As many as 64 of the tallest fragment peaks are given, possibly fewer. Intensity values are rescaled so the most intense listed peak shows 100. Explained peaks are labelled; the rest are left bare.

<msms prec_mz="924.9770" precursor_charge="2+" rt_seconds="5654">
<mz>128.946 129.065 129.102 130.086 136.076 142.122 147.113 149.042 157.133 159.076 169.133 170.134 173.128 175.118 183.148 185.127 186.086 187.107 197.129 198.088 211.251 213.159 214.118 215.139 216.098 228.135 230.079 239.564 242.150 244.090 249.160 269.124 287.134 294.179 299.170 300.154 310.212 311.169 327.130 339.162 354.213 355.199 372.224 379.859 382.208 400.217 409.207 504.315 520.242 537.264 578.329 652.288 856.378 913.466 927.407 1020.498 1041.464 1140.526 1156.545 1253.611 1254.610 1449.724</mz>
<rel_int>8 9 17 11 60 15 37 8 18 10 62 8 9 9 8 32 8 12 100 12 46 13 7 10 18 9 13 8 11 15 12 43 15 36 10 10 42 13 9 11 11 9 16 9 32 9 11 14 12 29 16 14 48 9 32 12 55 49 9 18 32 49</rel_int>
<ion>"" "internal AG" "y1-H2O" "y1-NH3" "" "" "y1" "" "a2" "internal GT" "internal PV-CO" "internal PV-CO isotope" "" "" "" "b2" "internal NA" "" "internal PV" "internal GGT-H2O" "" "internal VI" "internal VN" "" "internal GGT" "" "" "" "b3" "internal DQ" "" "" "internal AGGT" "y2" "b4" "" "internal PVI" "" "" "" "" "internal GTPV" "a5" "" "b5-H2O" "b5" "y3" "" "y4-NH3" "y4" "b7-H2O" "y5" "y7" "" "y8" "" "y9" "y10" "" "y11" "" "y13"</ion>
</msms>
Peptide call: LAGGTPVIVNAGFDQDFK
ID confidence: 99%
PTMs: none
Calculated mass: 1847.9418 Da
Bonds covered: 14 of 17
Order taken from the database: L1-A2, P6-V7, G12-F13

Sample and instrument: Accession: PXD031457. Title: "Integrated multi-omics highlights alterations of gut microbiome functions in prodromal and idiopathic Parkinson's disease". Conditions of this sample: organism: human gut metagenome; material: feces. The peptides come from proteins digested with trypsin. MS used: Q Exactive HF.